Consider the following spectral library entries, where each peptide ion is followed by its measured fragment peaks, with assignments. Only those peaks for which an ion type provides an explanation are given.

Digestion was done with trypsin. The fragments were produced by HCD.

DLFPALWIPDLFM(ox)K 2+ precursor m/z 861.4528
• [120.080,21] immonium F
• [141.102,7] int(PA-CO)
• [147.113,2] y1
• [159.092,2] immonium W
• [169.097,29] int(PA)
• [201.123,27] a2
• [213.087,2] int(PD)
• [217.133,2] int(FP-CO)
• [229.118,36] b2
• [230.150,2] y2-CH4SO
• [245.128,3] int(FP)
• [261.160,1] int(LF)
• [272.176,3] int(LW-CO)
• [276.138,1] y2-H2O
• [282.181,34] int(PAL)
• [294.148,11] y2
• [295.112,1] int(FM(ox))
• [300.171,7] int(LW)
• [316.166,8] int(FPA)
• [326.171,7] int(IPD)
• [358.177,2] b3-H2O
• [371.208,2] int(ALW)
• [376.187,10] b3
• [377.218,3] y3-CH4SO
• [413.255,2] int(LWI)
• [429.248,3] int(LFPA)
• [441.216,8] y3
• [445.245,3] a4
• [468.261,27] int(PALW)
• [473.240,8] b4
• [490.302,5] y4-CH4SO
• [516.282,2] a5
• [526.266,2] b5-H2O
• [544.277,6] b5
• [554.301,13] y4
• [581.345,18] int(PALWI)
• [620.275,5] int(PDLFM(ox))
• [629.365,3] a6
• [641.865,3] y11-CH4SO++
• [642.364,3] y11-CH4SO++ iso1
• [657.360,5] b6
• [673.863,11] y11++
• [674.364,12] y11++ iso1
• [702.382,42] y6-CH4SO
• [715.392,1] y12-CH4SO++
• [747.398,4] y12++
• [748.376,6] y6-H2O
• [766.380,100] y6
• [815.464,14] y7-CH4SO
• [825.434,1] b7-H2O
• [843.442,4] b7
• [879.464,30] y7
• [956.523,2] b8
• [1001.543,15] y8-CH4SO
• [1053.576,2] b9
• [1065.542,35] y8
• [1114.628,5] y9-CH4SO
• [1178.626,14] y9
• [1185.663,4] y10-CH4SO
• [1249.663,7] y10
• [1282.716,11] y11-CH4SO
• [1346.713,20] y11
Match confidence: very strong, 99%

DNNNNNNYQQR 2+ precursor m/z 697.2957
• [175.118,40] y1
• [212.066,21] b2-H2O
• [229.092,14] int(NN)
• [230.076,42] b2
• [303.177,78] y2
• [431.235,100] y3
• [594.298,48] y4
• [708.344,40] y5
• [822.385,39] y6
• [936.429,51] y7
• [1050.465,37] y8
Match confidence: very strong, 99%

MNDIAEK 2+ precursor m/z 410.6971
• [84.044,16] immonium E-H2O
• [84.080,45] immonium K-NH3
• [86.096,89] immonium L/I
• [87.055,11] immonium N
• [102.055,17] immonium E
• [104.052,94] immonium M
• [129.101,100] y1-H2O
• [130.085,57] y1-NH3
• [147.112,80] y1
• [229.063,12] b2-NH3
• [246.089,13] b2
• [258.144,40] y2-H2O
• [276.156,32] y2
• [343.161,21] int(NDI)
• [347.191,47] y3
• [361.116,9] b3
• [460.276,31] y4
• [575.301,50] y5
• [672.320,20] y6-NH3
• [689.345,52] y6
Match confidence: very strong, 99%

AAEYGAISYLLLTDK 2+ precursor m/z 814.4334
• [129.101,27] y1-H2O
• [136.075,48] immonium Y
• [143.080,57] b2
• [272.125,69] b3
• [363.189,37] y3
• [476.266,30] y4
• [589.347,34] y5
• [952.540,100] y8
• [1065.626,75] y9
• [1136.668,38] y10
• [1193.670,91] y11
• [1356.755,45] y12
Match confidence: very strong, 99%